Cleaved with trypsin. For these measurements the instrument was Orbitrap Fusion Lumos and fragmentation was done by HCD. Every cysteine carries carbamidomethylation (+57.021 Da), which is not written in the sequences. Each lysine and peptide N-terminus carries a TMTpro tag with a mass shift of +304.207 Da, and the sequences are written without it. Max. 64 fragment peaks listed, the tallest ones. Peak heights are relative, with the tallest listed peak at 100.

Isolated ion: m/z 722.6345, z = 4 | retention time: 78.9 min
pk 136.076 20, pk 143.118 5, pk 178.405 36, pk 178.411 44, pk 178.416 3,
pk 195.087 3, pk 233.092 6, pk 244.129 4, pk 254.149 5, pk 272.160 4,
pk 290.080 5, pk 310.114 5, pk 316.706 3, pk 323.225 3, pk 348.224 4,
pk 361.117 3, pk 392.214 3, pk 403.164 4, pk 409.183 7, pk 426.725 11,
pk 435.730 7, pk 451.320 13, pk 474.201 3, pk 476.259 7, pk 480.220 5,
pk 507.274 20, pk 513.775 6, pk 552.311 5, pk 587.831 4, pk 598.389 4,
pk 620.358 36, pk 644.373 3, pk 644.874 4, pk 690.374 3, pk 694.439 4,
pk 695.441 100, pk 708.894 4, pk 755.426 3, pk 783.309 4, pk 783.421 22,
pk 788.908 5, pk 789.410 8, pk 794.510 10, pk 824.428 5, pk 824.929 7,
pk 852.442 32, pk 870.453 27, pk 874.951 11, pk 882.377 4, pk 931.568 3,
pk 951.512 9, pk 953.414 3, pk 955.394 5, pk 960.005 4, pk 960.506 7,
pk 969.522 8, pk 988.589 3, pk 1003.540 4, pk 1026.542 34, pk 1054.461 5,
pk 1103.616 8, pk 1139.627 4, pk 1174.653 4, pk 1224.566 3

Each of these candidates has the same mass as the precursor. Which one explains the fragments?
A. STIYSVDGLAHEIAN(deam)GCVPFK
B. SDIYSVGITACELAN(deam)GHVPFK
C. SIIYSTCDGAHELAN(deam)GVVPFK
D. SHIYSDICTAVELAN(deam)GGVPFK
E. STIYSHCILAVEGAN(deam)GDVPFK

SDIYSVGITACELAN(deam)GHVPFK (B). Compare the matched b and y ions: 8 for A, 24 for B, 6 for C, 5 for D and 6 for E.

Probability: 0.99
Ion assignments:
136.076 imm Y
195.087 internal GH
244.129 internal SVG
254.149 internal GIT-18
272.160 internal GIT
290.080 internal CE
310.114 internal N(deam)GH
348.224 y3^2+
361.117 internal ACE
403.164 internal CEL
409.183 internal N(deam)GHV
451.320 y1
474.201 internal ACEL
507.274 b2
552.311 y7^2+
587.831 y8^2+
598.389 y2
620.358 b3
644.373 y9^2+
644.874 y9^2+ 13C
695.441 y3
708.894 y10^2+
755.426 a4
783.421 b4
788.908 y11^2+
789.410 y11^2+ 13C
794.510 y4
824.428 y12^2+
824.929 y12^2+ 13C
852.442 b5-18
870.453 b5
874.951 y13^2+
931.568 y5
951.512 b6-18
960.005 y15^2+
960.506 y15^2+ 13C
969.522 b6
988.589 y6
1026.542 b7
1103.616 y7
1139.627 b8
1174.653 y8